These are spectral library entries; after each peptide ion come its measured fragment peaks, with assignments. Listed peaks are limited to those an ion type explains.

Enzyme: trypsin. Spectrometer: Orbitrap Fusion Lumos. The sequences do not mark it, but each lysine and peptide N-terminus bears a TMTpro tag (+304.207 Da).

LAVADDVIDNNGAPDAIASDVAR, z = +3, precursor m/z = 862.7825
(213.0870,44) PD internal
(284.1234,68) APD internal
(302.0974,115) ADD internal
(305.2135,39) tag ion
(328.1874,45) DVI internal
(345.2233,126) y3
(418.2991,129) b1
(489.3340,128) b2
(547.2864,65) y5
(588.4042,291) b3
(618.3182,175) y6
(659.4404,89) b4
(731.4023,91) y7
(774.4673,68) b5
(802.4413,185) y8
(889.4935,639) b6
(917.4744,85) y9
(988.5611,327) b7
(1014.5206,1000) y10
(1085.5563,92) y11
(1101.6536,201) b8
(1142.5817,141) y12
Posterior probability: 0.99